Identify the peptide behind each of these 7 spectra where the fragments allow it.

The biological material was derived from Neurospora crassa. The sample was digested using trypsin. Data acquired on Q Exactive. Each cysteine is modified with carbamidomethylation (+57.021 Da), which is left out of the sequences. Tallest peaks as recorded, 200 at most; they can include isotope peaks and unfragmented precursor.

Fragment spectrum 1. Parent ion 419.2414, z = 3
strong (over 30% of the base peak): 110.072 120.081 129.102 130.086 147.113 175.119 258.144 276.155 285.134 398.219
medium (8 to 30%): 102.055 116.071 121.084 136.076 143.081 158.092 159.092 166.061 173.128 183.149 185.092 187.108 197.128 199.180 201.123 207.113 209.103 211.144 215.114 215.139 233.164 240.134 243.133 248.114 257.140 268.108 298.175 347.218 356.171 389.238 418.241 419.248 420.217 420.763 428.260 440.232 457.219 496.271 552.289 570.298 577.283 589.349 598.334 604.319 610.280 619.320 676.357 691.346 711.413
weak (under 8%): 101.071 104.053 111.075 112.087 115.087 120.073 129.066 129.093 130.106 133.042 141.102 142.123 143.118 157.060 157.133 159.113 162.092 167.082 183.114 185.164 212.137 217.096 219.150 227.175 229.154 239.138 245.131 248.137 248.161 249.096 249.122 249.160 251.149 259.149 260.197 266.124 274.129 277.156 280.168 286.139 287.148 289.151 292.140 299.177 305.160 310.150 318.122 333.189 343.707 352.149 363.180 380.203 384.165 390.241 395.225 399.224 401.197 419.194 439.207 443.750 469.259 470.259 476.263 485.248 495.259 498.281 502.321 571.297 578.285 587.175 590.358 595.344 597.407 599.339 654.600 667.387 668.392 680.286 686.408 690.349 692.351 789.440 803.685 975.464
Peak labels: y1 = 147.113; y2 = 276.155; y3 = 389.238; y4 = 502.321; y5 = 589.349; y6 = 686.408; y6^2 = 343.707; y9^2 = 498.281; b3 = 398.219; b4 = 469.259; b5 = 570.298; y1-H2O = 129.102; y1-NH3 = 130.086; y2-H2O = 258.144; b3-H2O = 380.203; b5-H2O = 552.289; a2 = 233.164; int. TPS = 286.139; int. HAT-H2O = 292.140; int. PSI = 298.175; int. HAT = 310.150; int. FHA = 356.171; int. TPSI = 399.224; int. FHAT = 457.219; immonium E = 102.055; immonium H = 110.072; immonium F = 120.081; immonium H 13C = 111.075; immonium F 13C = 121.084; y1-H2O 13C = 130.106; y2-H2O 13C = 259.149; y2 13C = 277.156; int. PSI 13C = 299.177; y3 13C = 390.241; b4 13C = 470.259; b5 13C = 571.297; y5 13C = 590.358
Proposed sequence: IFHATPSIIEK (high, 99%)
Precursor error: +4.1 ppm | Species: Neurospora crassa | Residues whose order the peaks leave open: I1-F2

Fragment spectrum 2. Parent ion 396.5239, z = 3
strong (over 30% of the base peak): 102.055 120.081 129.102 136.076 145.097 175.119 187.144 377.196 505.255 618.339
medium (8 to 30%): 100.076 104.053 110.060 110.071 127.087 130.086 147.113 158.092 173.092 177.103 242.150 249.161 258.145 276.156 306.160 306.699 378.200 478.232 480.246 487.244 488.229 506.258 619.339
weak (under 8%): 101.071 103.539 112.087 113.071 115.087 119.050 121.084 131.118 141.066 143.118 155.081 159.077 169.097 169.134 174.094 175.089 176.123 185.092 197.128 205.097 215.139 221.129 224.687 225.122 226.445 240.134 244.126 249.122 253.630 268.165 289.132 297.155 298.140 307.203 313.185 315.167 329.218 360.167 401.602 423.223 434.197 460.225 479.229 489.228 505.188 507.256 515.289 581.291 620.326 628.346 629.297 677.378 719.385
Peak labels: y1 = 147.113; y2 = 276.156; y3 = 423.223; y4 = 480.246; y5 = 581.291; b3 = 315.167; b4 = 478.232; y1-H2O = 129.102; y1-NH3 = 130.086; y2-H2O = 258.145; b2-NH3 = 169.097; b3-H2O = 297.155; b3-NH3 = 298.140; immonium E = 102.055; immonium F = 120.081; immonium Y = 136.076; immonium F 13C = 121.084
Proposed sequence: KGEYETGFEK (high, 99%)
Precursor error: -0.6 ppm | Species: Neurospora crassa | Residues whose order the peaks leave open: K1-E3

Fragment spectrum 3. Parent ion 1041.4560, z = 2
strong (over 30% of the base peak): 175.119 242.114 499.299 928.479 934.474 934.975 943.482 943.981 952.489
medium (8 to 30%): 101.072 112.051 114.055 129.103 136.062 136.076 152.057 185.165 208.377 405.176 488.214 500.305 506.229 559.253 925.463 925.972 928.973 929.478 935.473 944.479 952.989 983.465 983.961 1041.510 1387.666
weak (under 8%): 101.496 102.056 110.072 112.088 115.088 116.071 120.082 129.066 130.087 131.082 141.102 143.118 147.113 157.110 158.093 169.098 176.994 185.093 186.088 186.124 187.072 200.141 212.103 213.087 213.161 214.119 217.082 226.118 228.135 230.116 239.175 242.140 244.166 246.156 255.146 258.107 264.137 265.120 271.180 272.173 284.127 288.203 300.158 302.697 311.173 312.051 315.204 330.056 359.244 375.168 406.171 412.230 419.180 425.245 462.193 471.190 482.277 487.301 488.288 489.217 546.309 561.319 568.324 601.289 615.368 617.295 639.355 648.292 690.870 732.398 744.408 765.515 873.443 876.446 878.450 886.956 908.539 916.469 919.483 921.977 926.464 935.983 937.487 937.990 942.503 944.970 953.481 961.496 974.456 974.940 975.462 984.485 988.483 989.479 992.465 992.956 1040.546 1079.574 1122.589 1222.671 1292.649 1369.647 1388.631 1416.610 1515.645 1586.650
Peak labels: y1 = 175.119; y2 = 288.203; y4 = 499.299; b1 = 114.055; b2 = 242.114; b3 = 405.176; b4 = 506.229; b13 = 1416.610; y1-H2O = 157.110; y1-NH3 = 158.093; y2-NH3 = 271.180; y4-NH3 = 482.277; y5-H3PO4 = 568.324; y5-H2O = 648.292; y6-H3PO4 = 639.355; y8-H3PO4 = 908.539; b4-H2O = 488.214; b5-H2O = 559.253; a2 = 214.119; precursor-H3PO4^2 = 992.465; immonium Q = 101.072; immonium R-NH3 = 112.088; immonium Y = 136.076; b4-H2O 13C = 489.217; y4 13C = 500.305
Proposed sequence: (+42.01)-AQYTASTGSS(+79.97)LRAS(+79.97)PNLR (very low, 35%); else (+42.01)-AQYTASTGS(+79.97)SLRAS(+79.97)PNLR (very low, 25%); else (+42.01)-AQYTAS(+79.97)TGSSLRAS(+79.97)PNLR (very low, 20%); else (+42.01)-AQYTAST(+79.97)GSSLRAS(+79.97)PNLR (very low, 15%)
Localization is not certain.
Species: Neurospora crassa

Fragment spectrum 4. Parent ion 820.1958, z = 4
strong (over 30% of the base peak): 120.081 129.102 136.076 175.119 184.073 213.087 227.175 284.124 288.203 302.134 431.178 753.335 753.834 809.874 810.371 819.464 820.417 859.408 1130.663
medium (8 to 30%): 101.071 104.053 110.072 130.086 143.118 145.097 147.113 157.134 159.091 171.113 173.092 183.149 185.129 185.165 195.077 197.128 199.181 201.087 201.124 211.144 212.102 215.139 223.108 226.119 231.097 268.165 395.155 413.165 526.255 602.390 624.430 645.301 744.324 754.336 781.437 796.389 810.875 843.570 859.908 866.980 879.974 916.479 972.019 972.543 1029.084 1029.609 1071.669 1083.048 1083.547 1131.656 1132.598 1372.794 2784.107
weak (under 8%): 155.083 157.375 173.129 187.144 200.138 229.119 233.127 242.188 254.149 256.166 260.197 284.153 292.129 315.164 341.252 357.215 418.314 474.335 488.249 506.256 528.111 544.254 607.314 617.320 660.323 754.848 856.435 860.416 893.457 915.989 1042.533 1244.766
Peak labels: none made
Proposed sequence: unknown

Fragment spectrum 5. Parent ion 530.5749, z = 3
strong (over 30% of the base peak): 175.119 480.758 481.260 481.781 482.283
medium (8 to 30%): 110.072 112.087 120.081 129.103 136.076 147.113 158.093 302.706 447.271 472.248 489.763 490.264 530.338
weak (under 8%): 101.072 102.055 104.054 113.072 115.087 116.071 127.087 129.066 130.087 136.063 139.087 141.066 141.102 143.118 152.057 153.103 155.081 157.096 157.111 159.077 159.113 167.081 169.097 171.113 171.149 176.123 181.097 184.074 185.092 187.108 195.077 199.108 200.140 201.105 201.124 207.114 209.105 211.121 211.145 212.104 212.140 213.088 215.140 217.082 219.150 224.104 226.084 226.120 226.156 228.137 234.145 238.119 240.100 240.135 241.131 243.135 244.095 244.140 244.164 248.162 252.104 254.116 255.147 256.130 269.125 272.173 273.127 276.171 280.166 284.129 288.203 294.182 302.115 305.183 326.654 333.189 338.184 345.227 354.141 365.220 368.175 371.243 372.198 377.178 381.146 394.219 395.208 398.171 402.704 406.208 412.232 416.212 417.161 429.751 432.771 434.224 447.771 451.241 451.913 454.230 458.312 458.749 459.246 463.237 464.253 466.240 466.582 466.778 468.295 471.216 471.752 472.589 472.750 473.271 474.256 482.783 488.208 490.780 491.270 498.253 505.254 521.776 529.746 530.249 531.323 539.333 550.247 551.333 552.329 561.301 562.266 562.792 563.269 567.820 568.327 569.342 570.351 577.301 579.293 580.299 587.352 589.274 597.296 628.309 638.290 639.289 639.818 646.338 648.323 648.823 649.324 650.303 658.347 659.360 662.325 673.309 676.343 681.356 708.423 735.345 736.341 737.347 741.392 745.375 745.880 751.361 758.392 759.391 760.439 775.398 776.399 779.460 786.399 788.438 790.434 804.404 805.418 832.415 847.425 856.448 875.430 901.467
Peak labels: none made
Proposed sequence: no peptide assigned

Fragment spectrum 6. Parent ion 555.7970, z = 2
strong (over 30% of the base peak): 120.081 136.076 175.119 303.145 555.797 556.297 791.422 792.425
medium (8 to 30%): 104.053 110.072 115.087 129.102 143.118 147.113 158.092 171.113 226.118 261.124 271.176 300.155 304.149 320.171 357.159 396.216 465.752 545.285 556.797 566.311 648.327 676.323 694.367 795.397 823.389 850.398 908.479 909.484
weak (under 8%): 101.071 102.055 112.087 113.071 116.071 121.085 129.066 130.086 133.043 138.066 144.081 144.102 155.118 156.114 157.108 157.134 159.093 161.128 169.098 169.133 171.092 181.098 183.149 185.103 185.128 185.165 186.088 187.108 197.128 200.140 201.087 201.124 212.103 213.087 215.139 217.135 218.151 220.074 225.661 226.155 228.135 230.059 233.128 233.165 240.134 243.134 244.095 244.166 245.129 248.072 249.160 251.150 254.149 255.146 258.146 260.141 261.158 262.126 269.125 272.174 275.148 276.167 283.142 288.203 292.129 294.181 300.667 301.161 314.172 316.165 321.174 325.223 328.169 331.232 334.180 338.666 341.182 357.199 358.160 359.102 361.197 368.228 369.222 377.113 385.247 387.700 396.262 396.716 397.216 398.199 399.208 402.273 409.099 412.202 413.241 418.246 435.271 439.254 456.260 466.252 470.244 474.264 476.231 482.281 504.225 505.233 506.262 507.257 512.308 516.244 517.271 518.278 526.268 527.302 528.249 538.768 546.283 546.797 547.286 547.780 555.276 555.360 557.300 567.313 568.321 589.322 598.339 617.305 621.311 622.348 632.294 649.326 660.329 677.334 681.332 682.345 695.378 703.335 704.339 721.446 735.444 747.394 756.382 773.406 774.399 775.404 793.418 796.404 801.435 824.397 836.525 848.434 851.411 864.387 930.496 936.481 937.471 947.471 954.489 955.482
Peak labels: none made
Proposed sequence: not identified

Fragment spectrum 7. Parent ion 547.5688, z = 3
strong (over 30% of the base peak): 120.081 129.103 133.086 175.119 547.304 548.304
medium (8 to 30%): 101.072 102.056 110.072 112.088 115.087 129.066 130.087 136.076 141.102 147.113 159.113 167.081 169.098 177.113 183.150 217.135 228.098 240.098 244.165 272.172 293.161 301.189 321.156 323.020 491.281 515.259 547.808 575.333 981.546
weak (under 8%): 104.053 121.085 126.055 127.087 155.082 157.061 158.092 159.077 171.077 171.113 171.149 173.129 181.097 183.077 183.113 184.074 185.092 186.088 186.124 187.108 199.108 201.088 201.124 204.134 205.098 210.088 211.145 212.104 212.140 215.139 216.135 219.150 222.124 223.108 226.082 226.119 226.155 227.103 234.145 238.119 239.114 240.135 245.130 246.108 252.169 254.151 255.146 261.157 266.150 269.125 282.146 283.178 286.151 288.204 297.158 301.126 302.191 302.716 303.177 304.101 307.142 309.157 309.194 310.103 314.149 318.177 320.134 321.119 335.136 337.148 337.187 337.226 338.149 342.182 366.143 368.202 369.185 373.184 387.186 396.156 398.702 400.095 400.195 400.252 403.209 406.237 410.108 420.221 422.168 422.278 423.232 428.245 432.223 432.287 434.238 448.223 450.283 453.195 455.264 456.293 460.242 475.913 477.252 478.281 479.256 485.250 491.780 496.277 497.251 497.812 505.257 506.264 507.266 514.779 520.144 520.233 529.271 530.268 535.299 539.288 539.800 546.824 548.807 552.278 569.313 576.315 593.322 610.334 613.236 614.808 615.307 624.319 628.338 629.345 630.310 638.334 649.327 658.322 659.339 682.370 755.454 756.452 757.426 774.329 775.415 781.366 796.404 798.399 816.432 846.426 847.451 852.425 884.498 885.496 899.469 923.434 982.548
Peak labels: none made
Proposed sequence: unassigned